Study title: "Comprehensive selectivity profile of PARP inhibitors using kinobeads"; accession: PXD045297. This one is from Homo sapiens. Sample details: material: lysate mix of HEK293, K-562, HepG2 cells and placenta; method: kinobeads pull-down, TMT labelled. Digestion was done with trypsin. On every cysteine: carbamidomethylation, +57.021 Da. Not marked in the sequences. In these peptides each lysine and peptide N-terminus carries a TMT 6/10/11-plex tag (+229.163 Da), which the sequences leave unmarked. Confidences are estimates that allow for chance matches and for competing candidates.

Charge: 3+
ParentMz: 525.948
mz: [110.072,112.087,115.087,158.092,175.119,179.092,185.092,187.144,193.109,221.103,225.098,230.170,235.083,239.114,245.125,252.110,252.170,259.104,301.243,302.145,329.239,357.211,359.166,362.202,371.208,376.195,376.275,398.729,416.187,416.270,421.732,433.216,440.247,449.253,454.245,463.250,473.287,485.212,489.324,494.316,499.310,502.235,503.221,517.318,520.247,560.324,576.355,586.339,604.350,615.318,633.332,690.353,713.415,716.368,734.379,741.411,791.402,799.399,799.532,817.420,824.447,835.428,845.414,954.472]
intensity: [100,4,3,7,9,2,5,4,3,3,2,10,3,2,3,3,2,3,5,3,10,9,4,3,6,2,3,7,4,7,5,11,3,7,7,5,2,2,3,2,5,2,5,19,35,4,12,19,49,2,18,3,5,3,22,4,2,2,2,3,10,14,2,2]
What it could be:
1. VSTSHTTISGGGSR	confident, 99%
Mods: only the fixed ones
Explained intensity: 85%
Backbone bonds with an ion: 11 of 13
Protein: Keratin, type II cytoskeletal 1 (KRT1, P04264)
Residues: 505-518
Species: Homo sapiens
Measured neutral mass: 1574.822 Da
Stretches of unproven order: G11-S13
Assigned peaks:
immonium H 110.072
immonium R-NH3 112.087
y_1-NH3 158.092
y_1 175.119
internal HT-H2O 221.103
internal SH 225.098
whole tag 230.170
internal HT 239.114
y_2-NH3 245.125
internal SGGG 259.104
a_1 301.243
y_3-NH3 302.145
b_1 329.239
y_4-NH3 359.166
b_5-H2O^2 362.202
b_5^2 371.208
y_4 376.195
y_5-NH3 416.187
b_2 416.270
b_6^2 421.732
y_5 433.216
b_7-H2O^2 463.250
a_3 489.324
b_3-H2O 499.310
y_6-H2O 502.235
y_6-NH3 503.221
b_3 517.318
y_6 520.247
a_4 576.355
b_4-H2O 586.339
b_4 604.350
y_7-H2O 615.318
y_7 633.332
a_5 713.415
y_8-H2O 716.368
y_8 734.379
b_5 741.411
y_9-H2O 817.420
b_6-H2O 824.447
y_9 835.428
y_10-H2O 954.472